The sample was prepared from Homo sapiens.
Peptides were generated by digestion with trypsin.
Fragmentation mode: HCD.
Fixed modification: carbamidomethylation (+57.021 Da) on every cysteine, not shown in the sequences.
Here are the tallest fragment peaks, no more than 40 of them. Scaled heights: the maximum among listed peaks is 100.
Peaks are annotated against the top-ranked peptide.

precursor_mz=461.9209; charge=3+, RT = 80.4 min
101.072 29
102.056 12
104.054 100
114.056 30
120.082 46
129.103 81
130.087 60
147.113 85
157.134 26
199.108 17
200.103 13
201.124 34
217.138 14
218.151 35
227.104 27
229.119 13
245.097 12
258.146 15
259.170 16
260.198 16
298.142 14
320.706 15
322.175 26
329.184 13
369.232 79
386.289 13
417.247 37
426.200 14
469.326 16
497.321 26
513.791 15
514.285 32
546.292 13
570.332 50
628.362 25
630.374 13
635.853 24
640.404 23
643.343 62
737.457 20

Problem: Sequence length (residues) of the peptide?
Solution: Length: 12 residues.

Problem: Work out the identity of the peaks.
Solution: y1 at 147.113, y2 at 218.151, y4 at 417.247, y5 at 546.292, y6 at 643.343, y6 2+ at 322.175, y9 2+ at 513.791, y10 2+ at 570.332, y11 2+ at 635.853, b1 at 114.056, b2 at 245.097, b4 at 514.285, y1-H2O at 129.103, y1-NH3 at 130.087, y2-NH3 at 201.124, y3-NH3 at 329.184, internal-PE-CO at 199.108, internal-AQ at 200.103, internal-PE at 227.104, internal-PEA at 298.142, internal-QPEA at 426.200, internal-LRVQ at 497.321, Imm-Q at 101.072, Imm-E at 102.056, Imm-M at 104.054

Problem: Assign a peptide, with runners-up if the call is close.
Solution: (+42.01)-AMLRVQPEAQAK
Chance of being right: 0.99
Other possibilities: none in contention

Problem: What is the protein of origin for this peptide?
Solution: Proteasome activator complex subunit 1 (PSME1, Q06323), residues 2 to 13.